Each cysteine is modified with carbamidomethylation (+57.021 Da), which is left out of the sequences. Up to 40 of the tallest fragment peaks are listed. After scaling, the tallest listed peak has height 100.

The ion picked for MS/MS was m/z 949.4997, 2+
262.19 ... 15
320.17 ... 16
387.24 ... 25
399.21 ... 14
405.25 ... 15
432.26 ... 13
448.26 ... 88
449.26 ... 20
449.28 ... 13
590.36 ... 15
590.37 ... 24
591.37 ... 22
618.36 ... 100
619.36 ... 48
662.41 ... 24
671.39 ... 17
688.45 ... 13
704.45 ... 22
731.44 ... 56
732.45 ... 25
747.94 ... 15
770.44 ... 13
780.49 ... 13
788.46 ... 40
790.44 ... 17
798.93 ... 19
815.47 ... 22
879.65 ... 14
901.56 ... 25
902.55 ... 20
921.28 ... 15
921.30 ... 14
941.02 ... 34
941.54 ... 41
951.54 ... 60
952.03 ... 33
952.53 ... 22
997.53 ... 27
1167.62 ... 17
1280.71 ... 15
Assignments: 262.19 y2+, 662.41 y6+, 997.53 y9+, 1167.62 y11+, 1280.71 y12+, 921.28 y17++, 618.36 b6+, 731.44 b7+, 788.46 b8+, 901.56 b9+, 688.45 y13-H2O++, 770.44 b8-H2O+, 590.37 a6+, 448.26 y4+ or b4+, 619.36 b6+ M+1, 732.45 b7+ M+1
Sequence: GKFDGILGLGYDTISVDK
ID confidence: 0.90
Alternative assignments: -
Modified residues: none
Elemental formula: C86H136N20O28
Mass error: +0.8 ppm
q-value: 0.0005
Protein match: Saccharopepsin (PEP4, P07267)
Protein positions: 192-209
Protein's organism: Saccharomyces cerevisiae
Measured neutral mass: 1896.985 Da
Peptide ends: one end was not made by the enzyme

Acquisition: This sample is of Saccharomyces cerevisiae origin. Proteins were proteolysed with trypsin. Low-resolution MS/MS; allow 0.5 m/z on fragment masses.